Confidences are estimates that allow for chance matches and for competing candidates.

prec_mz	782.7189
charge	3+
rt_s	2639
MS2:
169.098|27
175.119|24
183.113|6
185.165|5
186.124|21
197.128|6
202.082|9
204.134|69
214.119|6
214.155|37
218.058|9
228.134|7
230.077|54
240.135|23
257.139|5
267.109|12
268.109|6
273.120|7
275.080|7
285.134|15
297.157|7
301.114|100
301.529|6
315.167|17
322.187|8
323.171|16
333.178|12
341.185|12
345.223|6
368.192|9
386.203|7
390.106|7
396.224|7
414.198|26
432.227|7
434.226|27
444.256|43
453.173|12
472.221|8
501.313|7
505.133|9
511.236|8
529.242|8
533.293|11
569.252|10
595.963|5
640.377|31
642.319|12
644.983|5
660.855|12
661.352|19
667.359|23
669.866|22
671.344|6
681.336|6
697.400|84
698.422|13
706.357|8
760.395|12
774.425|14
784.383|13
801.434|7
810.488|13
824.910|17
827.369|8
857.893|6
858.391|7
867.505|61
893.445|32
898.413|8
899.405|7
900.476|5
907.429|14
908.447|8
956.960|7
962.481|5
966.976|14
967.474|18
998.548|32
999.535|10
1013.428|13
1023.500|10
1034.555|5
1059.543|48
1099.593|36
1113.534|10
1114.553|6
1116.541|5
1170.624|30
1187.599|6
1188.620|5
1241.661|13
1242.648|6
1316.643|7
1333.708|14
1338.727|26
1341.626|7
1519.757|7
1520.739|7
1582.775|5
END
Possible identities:
1. (+57.02)-GDALFHEGEPGDRLYVVTEGK | 0.80
2. GD(+57.02)ALFHEGEPGDRLYVVTEGK | 0.10
3. something else | 0.10
The fragments leave the site open.
Protein: Crp/Fnr family transcriptional regulator (OGH68_20050, A0ABY6I947) | Protein's organism: Streptomyces peucetius | Measured neutral mass: 2345.135 Da
Assigned peaks for the first candidate: 204.134 y(2), 333.178 y(3), 434.226 y(4), 533.293 y(5), 1333.708 y(12), 667.359 y(12)^2, 760.395 y(14)^2, 824.910 y(15)^2, 893.445 y(16)^2, 966.976 y(17)^2, 706.357 y(19)^3, 1116.541 y(20)^2, 230.077 b(2), 301.114 b(3), 414.198 b(4), 827.369 b(7), 1013.428 b(9), 857.893 b(15)^2, 907.429 b(16)^2, 956.960 b(17)^2, 186.124 y(2)-H2O, 315.167 y(3)-H2O, 202.082 a(2), 273.120 a(3), 386.203 a(4), 453.173 internal-HEGE, 858.391 b(15)^2 M+1, 967.474 y(17)^2 M+1

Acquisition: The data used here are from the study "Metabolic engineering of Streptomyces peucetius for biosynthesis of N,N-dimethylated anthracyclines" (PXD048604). Sample source (organism): Streptomyces peucetius subsp. caesius. Protease for the digest: trypsin. The mass spectrometer used was Q Exactive HF, with HCD as the fragmentation method.